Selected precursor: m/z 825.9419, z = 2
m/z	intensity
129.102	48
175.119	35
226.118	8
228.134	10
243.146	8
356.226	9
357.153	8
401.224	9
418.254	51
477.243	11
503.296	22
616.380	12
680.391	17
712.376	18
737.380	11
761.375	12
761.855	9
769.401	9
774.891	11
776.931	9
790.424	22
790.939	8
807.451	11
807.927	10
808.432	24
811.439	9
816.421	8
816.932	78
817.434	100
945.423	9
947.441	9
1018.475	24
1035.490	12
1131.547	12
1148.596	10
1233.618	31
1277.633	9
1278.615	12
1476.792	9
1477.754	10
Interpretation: INKFLASC(+71.04)GIDSRR
Chance of being right: 70%
Alternative assignments: none of these (30%)
Measured neutral mass: 1649.869 Da
Peak labels: {"y1": 175.12, "b2": 228.13, "NK internal": 243.15, "b3": 356.23, "y3-NH3": 401.22, "y3": 418.25, "b4": 503.30, "b5": 616.38, "y12++": 712.38, "y13++": 769.40, "p-H2O++": 816.93, "p-NH3++": 817.43, "y8-NH3": 947.44, "y9-NH3": 1018.48, "y9": 1035.49, "y10-NH3": 1131.55, "y10": 1148.60, "b11": 1233.62, "y11-H2O": 1277.63, "y11-NH3": 1278.62, "b13": 1476.79}

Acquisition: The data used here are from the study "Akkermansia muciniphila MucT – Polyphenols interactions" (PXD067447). Organism(s): Akkermansia muciniphila ATCC BAA-835. The sample: strain: MucT (ATCC BAA-835); material: cells; medium: basal medium; treatment: vehicle control; time: 12 h. The digestion used trypsin. The instrument in this experiment was Orbitrap Exploris 480; ions were fragmented by HCD.